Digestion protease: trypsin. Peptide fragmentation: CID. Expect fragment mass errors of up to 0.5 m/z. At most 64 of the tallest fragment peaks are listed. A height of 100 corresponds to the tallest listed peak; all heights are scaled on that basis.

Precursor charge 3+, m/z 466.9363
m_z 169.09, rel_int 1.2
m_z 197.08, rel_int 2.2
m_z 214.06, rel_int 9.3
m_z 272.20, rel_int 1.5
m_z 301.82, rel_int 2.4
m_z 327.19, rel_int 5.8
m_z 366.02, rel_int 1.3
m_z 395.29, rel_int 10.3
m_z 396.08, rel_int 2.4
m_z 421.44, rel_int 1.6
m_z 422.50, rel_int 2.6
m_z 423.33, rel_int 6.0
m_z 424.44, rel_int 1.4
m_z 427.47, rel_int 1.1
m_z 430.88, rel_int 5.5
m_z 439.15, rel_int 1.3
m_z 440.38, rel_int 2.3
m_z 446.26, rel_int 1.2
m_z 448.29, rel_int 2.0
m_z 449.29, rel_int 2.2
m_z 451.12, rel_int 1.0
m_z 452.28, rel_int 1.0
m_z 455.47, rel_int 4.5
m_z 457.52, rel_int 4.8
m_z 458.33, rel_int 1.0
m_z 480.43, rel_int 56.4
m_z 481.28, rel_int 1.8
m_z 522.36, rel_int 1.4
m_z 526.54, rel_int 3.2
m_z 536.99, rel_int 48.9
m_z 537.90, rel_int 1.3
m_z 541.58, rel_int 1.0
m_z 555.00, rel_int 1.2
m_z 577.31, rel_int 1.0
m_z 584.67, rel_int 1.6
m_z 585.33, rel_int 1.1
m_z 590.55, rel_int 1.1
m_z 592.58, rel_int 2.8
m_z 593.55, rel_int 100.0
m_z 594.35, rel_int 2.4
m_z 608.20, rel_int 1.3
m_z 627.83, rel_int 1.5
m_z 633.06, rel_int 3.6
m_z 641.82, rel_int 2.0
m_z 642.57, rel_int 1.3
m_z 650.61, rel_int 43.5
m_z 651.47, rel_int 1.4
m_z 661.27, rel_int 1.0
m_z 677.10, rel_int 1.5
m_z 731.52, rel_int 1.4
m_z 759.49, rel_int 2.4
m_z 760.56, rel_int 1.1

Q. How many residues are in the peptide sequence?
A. The peptide has 12 residues.

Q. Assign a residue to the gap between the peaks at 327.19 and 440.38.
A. The separation is 113.19, consistent with leucine or isoleucine (L/I) at residue mass 113.08.

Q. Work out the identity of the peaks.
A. 301.82 y5^2+ | 430.88 y7^2+ +EE | 480.43 y8^2+ +V | 536.99 y9^2+ +I | 593.55 y10^2+ +L | 650.61 y11^2+ +N | 214.06 b2 +VN | 327.19 b3 +L | 440.38 b4 +I | 197.08 b2-NH3 | 423.33 b4-NH3 | 424.44 b4-NH3 13C

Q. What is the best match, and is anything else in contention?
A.
1. VNLIVEELRGEK (0.99)

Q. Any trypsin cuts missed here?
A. 1 left uncut: after R9.

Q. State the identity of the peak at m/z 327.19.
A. The peak at m/z 327.19 is b3: the first 3 residues (VNL), charge 1+.